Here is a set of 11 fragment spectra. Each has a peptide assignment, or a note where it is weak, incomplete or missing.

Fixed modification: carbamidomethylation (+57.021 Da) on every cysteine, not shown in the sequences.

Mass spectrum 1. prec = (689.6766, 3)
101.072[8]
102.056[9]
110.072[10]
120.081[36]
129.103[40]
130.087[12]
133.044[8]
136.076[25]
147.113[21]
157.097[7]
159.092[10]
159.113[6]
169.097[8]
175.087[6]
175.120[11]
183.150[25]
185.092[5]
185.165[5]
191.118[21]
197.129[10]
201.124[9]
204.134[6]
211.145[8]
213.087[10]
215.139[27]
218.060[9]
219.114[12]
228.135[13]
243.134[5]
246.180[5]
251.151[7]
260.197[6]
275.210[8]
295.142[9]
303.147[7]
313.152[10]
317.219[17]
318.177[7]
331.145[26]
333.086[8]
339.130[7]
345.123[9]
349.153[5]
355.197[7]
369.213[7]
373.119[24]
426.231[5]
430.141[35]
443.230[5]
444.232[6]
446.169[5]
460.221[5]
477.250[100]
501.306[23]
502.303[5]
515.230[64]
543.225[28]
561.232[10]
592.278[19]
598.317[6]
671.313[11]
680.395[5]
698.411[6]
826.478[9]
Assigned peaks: 147.11 -> y1; 275.21 -> y2; 501.31 -> y4; 251.15 -> y4²⁺; 243.13 -> b2; 129.10 -> y1-H2O; 130.09 -> y1-NH3; 598.32 -> y5-H2O; 102.06 -> a1; 215.14 -> a2; 101.07 -> Imm-Q; 133.04 -> Imm-C(cam); 136.08 -> Imm-Y
Peptide call: ELPLPSQICSYYDPEKK
Conf.: high
Other contenders: n/a
Calculated monoisotopic mass: 2066.0030 Da
Error: +2.4 ppm
Bonds covered: 4 of 16
Protein match: Adenylyl cyclase-associated protein (NCU08008, Q7SAN3)
Species: Neurospora crassa
Order taken from the database: E1-L2, P3-D13, P14-E15

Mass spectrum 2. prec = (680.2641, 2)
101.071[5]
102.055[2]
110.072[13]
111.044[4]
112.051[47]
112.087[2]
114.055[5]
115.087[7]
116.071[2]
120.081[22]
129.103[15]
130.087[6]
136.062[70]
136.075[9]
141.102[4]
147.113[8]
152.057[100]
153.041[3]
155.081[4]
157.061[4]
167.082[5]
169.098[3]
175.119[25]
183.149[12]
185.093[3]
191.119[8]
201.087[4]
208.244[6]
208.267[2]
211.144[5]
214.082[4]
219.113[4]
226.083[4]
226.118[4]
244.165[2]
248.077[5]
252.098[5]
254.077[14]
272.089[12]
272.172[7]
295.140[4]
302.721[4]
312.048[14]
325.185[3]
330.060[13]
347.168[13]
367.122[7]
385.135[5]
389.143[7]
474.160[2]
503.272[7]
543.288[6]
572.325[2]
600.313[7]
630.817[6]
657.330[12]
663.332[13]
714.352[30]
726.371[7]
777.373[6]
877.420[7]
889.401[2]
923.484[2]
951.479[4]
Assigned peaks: 175.12 -> y1; 347.17 -> y3; 543.29 -> y5; 600.31 -> y6; 657.33 -> y7; 714.35 -> y8; 877.42 -> y9; 114.06 -> b1; 201.09 -> b2; 385.14 -> b4-H3PO4; 112.09 -> Imm-R-NH3; 136.08 -> Imm-Y
Peptide call: (ac)-ASS(ph)DYGGGPVGDR
Conf.: high
Other contenders: n/a
Calculated monoisotopic mass: 1358.5140 Da
Error: -0.3 ppm
Bonds covered: 9 of 12
Protein match: LIM and Rho-GAP domain-containing protein (amyc, Q7SH40)
Species: Neurospora crassa
Order taken from the database: S3-D4, P9-V10, G11-D12

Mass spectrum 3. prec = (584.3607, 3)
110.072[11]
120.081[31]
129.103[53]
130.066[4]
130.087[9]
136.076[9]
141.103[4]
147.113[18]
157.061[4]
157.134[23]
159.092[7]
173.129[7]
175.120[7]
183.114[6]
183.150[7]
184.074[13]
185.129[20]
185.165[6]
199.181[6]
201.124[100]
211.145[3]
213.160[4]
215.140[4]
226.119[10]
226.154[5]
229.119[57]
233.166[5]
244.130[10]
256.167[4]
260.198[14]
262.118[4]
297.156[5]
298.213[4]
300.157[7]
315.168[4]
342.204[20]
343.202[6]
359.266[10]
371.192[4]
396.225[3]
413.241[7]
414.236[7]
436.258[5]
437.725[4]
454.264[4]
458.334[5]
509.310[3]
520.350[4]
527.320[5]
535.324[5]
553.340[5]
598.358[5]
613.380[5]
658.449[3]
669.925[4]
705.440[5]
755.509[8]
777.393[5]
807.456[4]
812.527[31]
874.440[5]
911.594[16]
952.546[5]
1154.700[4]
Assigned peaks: 147.11 -> y1; 260.20 -> y2; 359.27 -> y3; 458.33 -> y4; 658.45 -> y6; 755.51 -> y7; 812.53 -> y8; 911.59 -> y9; 520.35 -> y10²⁺; 613.38 -> y12²⁺; 669.93 -> y13²⁺; 705.44 -> y14²⁺; 229.12 -> b2; 342.20 -> b3; 413.24 -> b4; 129.10 -> y1-H2O; 130.09 -> y1-NH3; 201.12 -> a2; 157.13 -> internal-LA-CO; 185.13 -> internal-LA; 185.17 -> internal-IV-CO; 213.16 -> internal-IV; 244.13 -> internal-DK; 256.17 -> internal-ALA; 298.21 -> internal-LLA; 300.16 -> internal-LAD; 315.17 -> internal-ADK; 371.19 -> internal-ALAD; 414.24 -> internal-ADKV
Peptide call: DLLALADKVGPSIVVLK
Conf.: very high
Other contenders: n/a
Calculated monoisotopic mass: 1750.0604 Da
Error: -0.1 ppm
Bonds covered: 13 of 16
Protein match: Orotidine 5'-phosphate decarboxylase (pyr-4, P05035)
Species: Neurospora crassa
Order taken from the database: D1-L2, A6-D7, S12-I13

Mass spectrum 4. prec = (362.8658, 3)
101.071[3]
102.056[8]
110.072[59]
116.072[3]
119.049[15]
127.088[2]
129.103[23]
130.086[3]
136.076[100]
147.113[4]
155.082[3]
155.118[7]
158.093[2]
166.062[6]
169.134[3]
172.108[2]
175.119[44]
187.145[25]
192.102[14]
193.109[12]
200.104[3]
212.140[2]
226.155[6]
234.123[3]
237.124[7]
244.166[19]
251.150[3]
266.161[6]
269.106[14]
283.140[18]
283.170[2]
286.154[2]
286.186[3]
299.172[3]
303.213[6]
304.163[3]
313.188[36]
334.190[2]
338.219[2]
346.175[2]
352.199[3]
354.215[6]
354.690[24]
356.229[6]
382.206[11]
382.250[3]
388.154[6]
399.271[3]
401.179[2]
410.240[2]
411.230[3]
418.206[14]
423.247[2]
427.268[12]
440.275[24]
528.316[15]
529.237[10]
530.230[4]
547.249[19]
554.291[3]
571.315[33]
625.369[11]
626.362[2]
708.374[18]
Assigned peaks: 175.12 -> y1; 304.16 -> y2; 418.21 -> y3; 547.25 -> y4; 356.23 -> b3; 427.27 -> b4; 158.09 -> y1-NH3; 286.15 -> y2-H2O; 401.18 -> y3-NH3; 529.24 -> y4-H2O; 338.22 -> b3-H2O; 410.24 -> b4-NH3; 399.27 -> a4; 101.07 -> Imm-Q; 102.06 -> Imm-E
Peptide call: KVQALENER
Conf.: high
Other contenders: n/a
Calculated monoisotopic mass: 1085.5829 Da
Error: -6.8 ppm
Bonds covered: 6 of 8
Protein match: Tropomyosin (tpm, V5ILA3)
Species: Neurospora crassa
Order taken from the database: K1-Q3

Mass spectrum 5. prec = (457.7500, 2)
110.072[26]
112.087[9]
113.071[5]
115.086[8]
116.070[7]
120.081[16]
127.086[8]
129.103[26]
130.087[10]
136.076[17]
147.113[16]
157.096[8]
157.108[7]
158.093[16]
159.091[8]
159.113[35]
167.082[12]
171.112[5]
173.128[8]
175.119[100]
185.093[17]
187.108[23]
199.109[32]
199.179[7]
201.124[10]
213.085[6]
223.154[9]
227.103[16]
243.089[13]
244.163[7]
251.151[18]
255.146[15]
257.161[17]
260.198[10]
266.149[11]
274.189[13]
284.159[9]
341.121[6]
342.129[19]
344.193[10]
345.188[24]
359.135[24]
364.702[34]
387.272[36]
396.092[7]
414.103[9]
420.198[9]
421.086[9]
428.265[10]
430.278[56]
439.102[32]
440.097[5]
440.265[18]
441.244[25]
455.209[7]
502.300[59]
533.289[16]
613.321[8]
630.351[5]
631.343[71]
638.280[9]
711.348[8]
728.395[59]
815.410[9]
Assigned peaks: 175.12 -> y1; 274.19 -> y2; 387.27 -> y3; 502.30 -> y4; 631.34 -> y5; 728.40 -> y6; 364.70 -> y6²⁺; 187.11 -> b2; 284.16 -> b3; 157.11 -> y1-H2O; 158.09 -> y1-NH3; 257.16 -> y2-NH3; 266.15 -> b3-H2O; 159.11 -> a2; 157.10 -> internal-SP-CO; 167.08 -> internal-SP-H2O; 185.09 -> internal-SP; 199.11 -> internal-PE-CO; 227.10 -> internal-PE; 342.13 -> internal-PED; 112.09 -> Imm-R-NH3
Peptide call: VSPEDIVR
Conf.: very high
Other contenders: n/a
Calculated monoisotopic mass: 913.4869 Da
Error: -1.6 ppm
Bonds covered: 6 of 7
Protein match: Eukaryotic translation initiation factor 2 subunit alpha (NCU08277, Q7S8J0)
Species: Neurospora crassa
Order taken from the database: V1-S2

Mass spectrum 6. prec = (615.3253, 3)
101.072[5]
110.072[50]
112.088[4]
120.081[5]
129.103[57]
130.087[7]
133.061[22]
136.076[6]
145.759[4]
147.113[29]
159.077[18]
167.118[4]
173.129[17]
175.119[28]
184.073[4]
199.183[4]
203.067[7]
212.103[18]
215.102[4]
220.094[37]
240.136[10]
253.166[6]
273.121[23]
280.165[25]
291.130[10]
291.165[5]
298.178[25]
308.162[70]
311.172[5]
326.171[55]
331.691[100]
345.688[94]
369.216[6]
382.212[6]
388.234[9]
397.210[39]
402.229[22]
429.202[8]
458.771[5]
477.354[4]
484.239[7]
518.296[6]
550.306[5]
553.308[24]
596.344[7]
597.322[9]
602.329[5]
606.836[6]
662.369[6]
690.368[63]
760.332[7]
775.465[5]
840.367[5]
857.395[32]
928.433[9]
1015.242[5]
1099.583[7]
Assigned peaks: 147.11 -> y1; 760.33 -> y6; 857.40 -> y7; 429.20 -> y7²⁺; 928.43 -> y8; 553.31 -> b5; 690.37 -> b6; 345.69 -> b6²⁺; 402.23 -> b7²⁺; 458.77 -> b8²⁺; 129.10 -> y1-H2O; 130.09 -> y1-NH3; 840.37 -> y7-NH3; 253.17 -> b2-NH3; 382.21 -> b3-NH3; 240.14 -> b4-NH3²⁺; 662.37 -> a6; 110.07 -> Imm-H; 112.09 -> Imm-R-NH3
Peptide call: IREPGHIIAPCTNHTK
Conf.: high
Other contenders: n/a
Calculated monoisotopic mass: 1842.9523 Da
Error: +1.0 ppm
Bonds covered: 7 of 15
Protein match: Mito ribosomal protein S22 (NCU00599, Q7SI52)
Species: Neurospora crassa
Order taken from the database: I1-G5, C11-T15

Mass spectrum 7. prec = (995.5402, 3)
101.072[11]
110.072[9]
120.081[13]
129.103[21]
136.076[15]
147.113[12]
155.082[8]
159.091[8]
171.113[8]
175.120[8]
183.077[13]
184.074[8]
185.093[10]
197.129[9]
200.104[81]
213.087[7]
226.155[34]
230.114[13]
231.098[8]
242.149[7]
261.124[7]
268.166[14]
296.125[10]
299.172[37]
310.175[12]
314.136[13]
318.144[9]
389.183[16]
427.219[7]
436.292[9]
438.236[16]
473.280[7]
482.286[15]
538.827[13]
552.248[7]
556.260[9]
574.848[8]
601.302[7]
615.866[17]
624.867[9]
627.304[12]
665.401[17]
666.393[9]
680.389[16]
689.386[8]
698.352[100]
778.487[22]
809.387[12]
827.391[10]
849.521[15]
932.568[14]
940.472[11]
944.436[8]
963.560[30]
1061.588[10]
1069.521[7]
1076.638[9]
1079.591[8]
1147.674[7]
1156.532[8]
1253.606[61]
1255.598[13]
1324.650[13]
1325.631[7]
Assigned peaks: 147.11 -> y1; 310.18 -> y2; 438.24 -> y4; 601.30 -> y5; 698.35 -> y6; 827.39 -> y7; 940.47 -> y8; 1069.52 -> y9; 1156.53 -> y10; 1253.61 -> y11; 627.30 -> y11²⁺; 1324.65 -> y12; 200.10 -> b2; 299.17 -> b3; 963.56 -> b9; 482.29 -> b9²⁺; 1076.64 -> b10; 538.83 -> b10²⁺; 1147.67 -> b11; 624.87 -> b12²⁺; 689.39 -> b13²⁺; 1079.59 -> b21²⁺; 129.10 -> y1-H2O; 809.39 -> y7-H2O; 183.08 -> b2-NH3; 473.28 -> b9-H2O²⁺; 615.87 -> b12-H2O²⁺; 680.39 -> b13-H2O²⁺; 171.11 -> internal-IG; 185.09 -> internal-PS; 197.13 -> internal-VP; 213.09 -> internal-TE-H2O; 226.16 -> internal-PK; 230.11 -> internal-TQ; 231.10 -> internal-TE; 242.15 -> internal-QI; 261.12 -> internal-PY; 296.13 -> internal-PSE-H2O; 314.14 -> internal-PSE; 318.14 -> internal-PYG; 389.18 -> internal-PYGA; 427.22 -> internal-PSEL; 436.29 -> internal-PKPI; 552.25 -> internal-PYGAY; 556.26 -> internal-PSELE; 665.40 -> internal-PKPITQ; 101.07 -> Imm-Q; 136.08 -> Imm-Y
Peptide call: AQVPKPITQIATEIGLAPSELEPYGAYK
Conf.: very high
Other contenders: n/a
Calculated monoisotopic mass: 2983.5906 Da
Error: +2.7 ppm
Bonds covered: 18 of 27
Protein match: C-1-tetrahydrofolate synthase, cytoplasmic (NCU03877, V5IKQ3)
Species: Neurospora crassa
Order taken from the database: A1-Q2, P4-Q9, I14-L16, G25-A26

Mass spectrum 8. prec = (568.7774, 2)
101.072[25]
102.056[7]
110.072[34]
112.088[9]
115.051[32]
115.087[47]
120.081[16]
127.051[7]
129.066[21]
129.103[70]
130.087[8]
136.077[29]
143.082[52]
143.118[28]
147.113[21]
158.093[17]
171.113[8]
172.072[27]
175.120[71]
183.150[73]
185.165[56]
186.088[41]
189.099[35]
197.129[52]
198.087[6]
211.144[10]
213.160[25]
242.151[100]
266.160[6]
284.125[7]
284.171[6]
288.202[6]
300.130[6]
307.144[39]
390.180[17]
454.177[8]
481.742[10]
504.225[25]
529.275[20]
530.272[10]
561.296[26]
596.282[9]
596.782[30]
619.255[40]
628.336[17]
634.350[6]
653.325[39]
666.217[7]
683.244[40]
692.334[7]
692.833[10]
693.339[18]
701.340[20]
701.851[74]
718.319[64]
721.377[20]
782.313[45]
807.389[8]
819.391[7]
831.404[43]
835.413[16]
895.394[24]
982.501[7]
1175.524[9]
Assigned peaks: 147.11 -> y1; 307.14 -> y2; 454.18 -> y3; 683.24 -> y5; 782.31 -> y6; 895.39 -> y7; 143.08 -> b2; 242.15 -> b3; 129.10 -> y1-H2O; 130.09 -> y1-NH3; 390.18 -> y3-CH4SO; 504.23 -> y4-CH4SO; 666.22 -> y5-NH3; 718.32 -> y6-CH4SO; 831.40 -> y7-CH4SO; 115.09 -> a2
Peptide call: AAVIVDNM(ox)CK
Conf.: very high
Other contenders: n/a
Calculated monoisotopic mass: 1135.5366 Da
Error: +3.2 ppm
Bonds covered: 7 of 9
Protein match: Elongation factor 3 (NCU07922, Q7S9Z6)
Species: Neurospora crassa
Order taken from the database: D6-N7

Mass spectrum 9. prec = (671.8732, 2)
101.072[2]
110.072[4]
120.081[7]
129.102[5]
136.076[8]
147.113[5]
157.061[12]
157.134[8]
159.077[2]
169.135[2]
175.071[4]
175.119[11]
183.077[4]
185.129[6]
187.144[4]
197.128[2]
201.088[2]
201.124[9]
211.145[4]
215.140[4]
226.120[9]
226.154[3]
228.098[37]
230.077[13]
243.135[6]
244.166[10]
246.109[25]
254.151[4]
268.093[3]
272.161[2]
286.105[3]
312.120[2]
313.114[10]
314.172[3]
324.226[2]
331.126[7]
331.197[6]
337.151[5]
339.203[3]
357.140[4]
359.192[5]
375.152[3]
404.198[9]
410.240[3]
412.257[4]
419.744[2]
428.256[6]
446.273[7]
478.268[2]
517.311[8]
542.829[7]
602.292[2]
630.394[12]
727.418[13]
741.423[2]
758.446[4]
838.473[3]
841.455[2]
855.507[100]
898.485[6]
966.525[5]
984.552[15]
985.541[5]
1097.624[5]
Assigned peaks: 175.12 -> y1; 446.27 -> y4; 517.31 -> y5; 630.39 -> y6; 758.45 -> y7; 855.51 -> y8; 428.26 -> y8²⁺; 984.55 -> y9; 1097.62 -> y10; 175.07 -> b2; 246.11 -> b3; 359.19 -> b4; 741.42 -> y7-NH3; 838.47 -> y8-NH3; 419.74 -> y8-NH3²⁺; 966.53 -> y9-H2O; 157.06 -> b2-H2O; 228.10 -> b3-H2O; 331.20 -> a4; 157.13 -> internal-AL-CO; 159.08 -> internal-SA; 185.13 -> internal-AL; 201.12 -> internal-SI; 215.14 -> internal-LE-CO; 226.12 -> internal-PQ; 243.14 -> internal-LE; 254.15 -> internal-SAL-H2O; 272.16 -> internal-SAL; 314.17 -> internal-ALE; 339.20 -> internal-PQL; 410.24 -> internal-PQLA; 101.07 -> Imm-Q
Peptide call: SSALEPQLASIAR
Conf.: very high
Other contenders: n/a
Calculated monoisotopic mass: 1341.7252 Da
Error: +4.9 ppm
Bonds covered: 9 of 12
Protein match: Ribosome biogenesis regulatory protein (NCU08121, Q7SD05)
Species: Neurospora crassa
Order taken from the database: S10-A12

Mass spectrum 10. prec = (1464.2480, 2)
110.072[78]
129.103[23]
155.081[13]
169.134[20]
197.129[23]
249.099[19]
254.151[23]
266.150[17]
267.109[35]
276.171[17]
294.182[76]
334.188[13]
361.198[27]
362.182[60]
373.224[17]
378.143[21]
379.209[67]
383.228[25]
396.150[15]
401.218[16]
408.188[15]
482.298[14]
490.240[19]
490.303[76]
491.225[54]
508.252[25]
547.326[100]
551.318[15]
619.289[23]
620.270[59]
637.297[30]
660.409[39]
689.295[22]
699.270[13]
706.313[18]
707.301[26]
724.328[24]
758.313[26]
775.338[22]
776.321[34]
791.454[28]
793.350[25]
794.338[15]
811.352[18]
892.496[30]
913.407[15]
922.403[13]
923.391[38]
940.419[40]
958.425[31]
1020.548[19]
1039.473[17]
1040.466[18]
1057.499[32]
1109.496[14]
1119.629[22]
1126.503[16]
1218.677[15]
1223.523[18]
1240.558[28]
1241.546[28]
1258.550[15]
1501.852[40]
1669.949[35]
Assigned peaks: 294.18 -> y2; 490.30 -> y4; 547.33 -> y5; 660.41 -> y6; 791.45 -> y7; 892.50 -> y8; 1020.55 -> y9; 1119.63 -> y10; 1218.68 -> y11; 1501.85 -> y14; 1669.95 -> y16; 379.21 -> b3; 508.25 -> b4; 637.30 -> b5; 724.33 -> b6; 811.35 -> b7; 958.43 -> b8; 1057.50 -> b9; 1258.55 -> b11; 129.10 -> y1-H2O; 276.17 -> y2-H2O; 361.20 -> b3-H2O; 362.18 -> b3-NH3; 490.24 -> b4-H2O; 491.23 -> b4-NH3; 619.29 -> b5-H2O; 620.27 -> b5-NH3; 706.31 -> b6-H2O; 707.30 -> b6-NH3; 793.35 -> b7-H2O; 794.34 -> b7-NH3; 940.42 -> b8-H2O; 1039.47 -> b9-H2O; 1040.47 -> b9-NH3; 1126.50 -> b10-H2O; 1240.56 -> b11-H2O; 1241.55 -> b11-NH3; 155.08 -> internal-GP; 169.13 -> internal-PV-CO; 197.13 -> internal-PV; 249.10 -> internal-HE-H2O; 254.15 -> internal-GPV; 266.15 -> internal-PAP; 267.11 -> internal-HE; 378.14 -> internal-HEE-H2O; 383.23 -> internal-PSVV; 396.15 -> internal-HEE; 401.22 -> internal-GPVF; 482.30 -> internal-PSVVV; 551.32 -> internal-PAPSVV; 110.07 -> Imm-H
Peptide call: QLHEESSFVSNPAPSVVVQTMLGPVFK
Conf.: very high
Other contenders: n/a
Calculated monoisotopic mass: 2926.4899 Da
Error: -2.9 ppm
Bonds covered: 18 of 26
Protein match: Woronin body major protein (hex-1, P87252)
Species: Neurospora crassa
Order taken from the database: Q1-H3, S10-N11, P12-A13, P14-V16, P24-V25, F26-K27

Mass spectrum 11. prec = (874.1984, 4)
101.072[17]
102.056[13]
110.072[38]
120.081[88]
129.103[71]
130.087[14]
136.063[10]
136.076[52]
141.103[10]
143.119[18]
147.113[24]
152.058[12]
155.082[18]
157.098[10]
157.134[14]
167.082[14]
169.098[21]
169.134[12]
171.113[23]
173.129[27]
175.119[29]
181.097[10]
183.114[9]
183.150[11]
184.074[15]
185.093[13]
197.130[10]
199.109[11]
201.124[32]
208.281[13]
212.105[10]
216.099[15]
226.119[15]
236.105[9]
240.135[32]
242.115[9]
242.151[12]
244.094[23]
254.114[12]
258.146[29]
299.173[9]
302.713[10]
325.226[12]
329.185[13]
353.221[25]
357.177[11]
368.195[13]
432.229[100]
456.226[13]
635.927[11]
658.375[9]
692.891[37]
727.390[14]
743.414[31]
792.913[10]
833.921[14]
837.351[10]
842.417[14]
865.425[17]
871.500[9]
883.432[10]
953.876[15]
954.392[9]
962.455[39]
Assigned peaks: 147.11 -> y1; 432.23 -> y4; 743.41 -> y7; 871.50 -> y8; 658.38 -> y12²⁺; 833.92 -> y15²⁺; 171.11 -> b2; 258.15 -> b3; 129.10 -> y1-H2O; 130.09 -> y1-NH3; 692.89 -> y13-H3PO4²⁺; 240.14 -> b3-H2O; 353.22 -> b4-H2O; 143.12 -> a2; 329.19 -> internal-SIQ; 456.23 -> internal-PPFN; 101.07 -> Imm-Q; 102.06 -> Imm-E; 120.08 -> Imm-F
Peptide call: GLSIQPPFNSLASSLVSEPSS(ph)PSFIKPTIPGMK
Conf.: moderate
Other contenders: GLSIQPPFNSLASSLVSEPS(ph)SPSFIKPTIPGMK (very low)
Same sequence; the site is what is uncertain.
Protein match: protein-tyrosine-phosphatase (NCU06252, Q7SB61)
Species: Neurospora crassa

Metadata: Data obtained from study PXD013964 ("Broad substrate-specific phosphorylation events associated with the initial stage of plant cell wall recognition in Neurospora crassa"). This sample is of Neurospora crassa origin. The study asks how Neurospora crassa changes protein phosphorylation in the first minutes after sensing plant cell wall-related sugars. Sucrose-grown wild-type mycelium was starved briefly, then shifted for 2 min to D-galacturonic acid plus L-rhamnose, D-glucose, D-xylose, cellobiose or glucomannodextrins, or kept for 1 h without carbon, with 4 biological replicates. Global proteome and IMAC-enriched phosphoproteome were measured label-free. Digestion: trypsin. The mass spectrometer used for acquisition was Q Exactive.